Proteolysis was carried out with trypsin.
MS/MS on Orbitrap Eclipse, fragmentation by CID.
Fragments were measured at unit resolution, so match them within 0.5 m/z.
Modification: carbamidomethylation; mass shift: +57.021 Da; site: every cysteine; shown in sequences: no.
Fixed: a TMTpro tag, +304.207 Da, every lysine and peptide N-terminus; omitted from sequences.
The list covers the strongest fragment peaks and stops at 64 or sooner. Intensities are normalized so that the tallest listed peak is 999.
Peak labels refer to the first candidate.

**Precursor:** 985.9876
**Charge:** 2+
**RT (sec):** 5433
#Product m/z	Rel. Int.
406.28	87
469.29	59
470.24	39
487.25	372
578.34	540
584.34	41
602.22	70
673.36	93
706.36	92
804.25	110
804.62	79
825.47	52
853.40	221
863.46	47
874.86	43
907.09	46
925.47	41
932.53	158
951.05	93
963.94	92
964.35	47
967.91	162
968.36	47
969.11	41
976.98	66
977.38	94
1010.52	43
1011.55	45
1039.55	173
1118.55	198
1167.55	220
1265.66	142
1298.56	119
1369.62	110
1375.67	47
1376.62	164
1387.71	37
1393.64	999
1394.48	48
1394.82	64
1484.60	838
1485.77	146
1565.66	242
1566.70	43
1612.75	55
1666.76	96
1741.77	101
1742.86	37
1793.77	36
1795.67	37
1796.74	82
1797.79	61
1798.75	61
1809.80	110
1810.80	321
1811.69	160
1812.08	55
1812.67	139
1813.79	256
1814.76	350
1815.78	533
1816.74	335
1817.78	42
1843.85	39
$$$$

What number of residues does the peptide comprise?
It has 14 residues.

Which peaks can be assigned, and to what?
mz,ion
487.25,y4
602.22,y5 +D
673.36,y6 +A
804.25,y7 +M
932.53,y8 +Q
1118.55,y9 +W
1265.66,y10 +F
1393.64,y11 +Q
1565.66,y13 +GD
406.28,b1 +T
578.34,b3 +GD
706.36,b4 +Q
853.40,b5 +F
1039.55,b6 +W
1167.55,b7 +Q
1298.56,b8 +M
1369.62,b9 +A
1484.60,b10 +D
1612.75,b11 +Q
1796.74,b13 +LA
469.29,y4-H2O
584.34,y5-H2O
1375.67,y11-H2O
1376.62,y11-NH3
825.47,a5
1011.55,a6
976.98,prec-H2O++
1394.48,y11 iso1
1485.77,b10 iso1
1566.70,y13 iso1
1797.79,b13 iso1

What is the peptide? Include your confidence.
TGDQFWQMADQLAR
Chance of being right: 0.99

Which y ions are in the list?
y4, y5, y6, y7, y8, y9, y10, y11 and y13.

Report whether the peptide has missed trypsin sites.
Missed sites: 0.

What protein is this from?
Pyruvate dehydrogenase E1 component (KY5_2447, A0A291Q7I9), residues 624 to 637.